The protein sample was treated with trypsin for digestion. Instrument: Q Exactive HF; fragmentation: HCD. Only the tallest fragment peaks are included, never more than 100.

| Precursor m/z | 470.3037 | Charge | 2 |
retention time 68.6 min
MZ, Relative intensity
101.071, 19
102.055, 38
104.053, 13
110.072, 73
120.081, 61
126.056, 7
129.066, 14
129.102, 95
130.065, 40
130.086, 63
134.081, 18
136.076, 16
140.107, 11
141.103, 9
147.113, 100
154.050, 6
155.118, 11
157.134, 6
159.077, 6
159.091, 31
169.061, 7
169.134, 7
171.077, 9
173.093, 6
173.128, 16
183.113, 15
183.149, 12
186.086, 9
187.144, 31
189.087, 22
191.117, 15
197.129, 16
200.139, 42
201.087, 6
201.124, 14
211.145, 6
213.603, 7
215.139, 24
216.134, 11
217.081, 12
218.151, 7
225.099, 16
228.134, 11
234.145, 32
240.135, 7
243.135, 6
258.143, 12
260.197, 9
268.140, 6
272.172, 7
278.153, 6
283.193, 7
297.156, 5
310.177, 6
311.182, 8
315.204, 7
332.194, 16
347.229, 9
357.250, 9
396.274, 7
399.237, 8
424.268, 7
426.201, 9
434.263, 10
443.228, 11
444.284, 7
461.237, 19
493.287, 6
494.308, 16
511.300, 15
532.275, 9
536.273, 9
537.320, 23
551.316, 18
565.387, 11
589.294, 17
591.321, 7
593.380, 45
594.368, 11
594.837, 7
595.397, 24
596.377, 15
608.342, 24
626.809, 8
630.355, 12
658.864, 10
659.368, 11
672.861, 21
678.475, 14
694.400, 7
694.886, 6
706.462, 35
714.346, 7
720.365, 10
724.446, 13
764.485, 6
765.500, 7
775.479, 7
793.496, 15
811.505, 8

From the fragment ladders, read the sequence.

The precursor appears at m/z 470.3037 with charge 2+; its neutral mass is 938.593 Da.

Starting from water plus a proton (19.018), the y series reads from the C-terminus:
y1 147.113: +128.095 = K
y2 234.145: +87.032 = S
y3 347.229: +113.084 = L/I
Mass difference, last y ion to MH+: 592.37 = a gap, not read here

The b ladder begins at 1.007 (a proton) and is read from the N-terminus:
b(n) 268.140: +267.133 = a gap, not read here
b(n) 494.308: +226.168 = a mass that would fit L/I + L/I
b(n) 593.380: +99.072 = V
b(n) 706.462: +113.082 = L/I
b(n) 793.496: +87.034 = S
From the final b ion to the whole peptide (MH+ minus water): 128.09 = K

Partial sequence: (267.133 Da)(226.168 Da)VLSK. L stands for leucine or isoleucine, which have the same mass.

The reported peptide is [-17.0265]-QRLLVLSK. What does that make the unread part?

The gap of 267.133 is [-17.0265]-QR, calculated 267.133.
The gap of 226.168 is LL, calculated 226.168.
Its calculated mass is 938.591 Da, and the precursor gives 938.593.

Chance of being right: 0.95
Fragment ions: 101.071 [immonium Q] | 129.102 [y1-H2O] | 130.086 [y1-NH3] | 147.113 [y1] | 215.139 [y4-NH3++] | 216.134 [y2-H2O] | 234.145 [y2] | 268.140 [b2] | 347.229 [y3] | 494.308 [b4] | 593.380 [b5] | 706.462 [b6] | 765.500 [a7] | 775.479 [b7-H2O] | 793.496 [b7]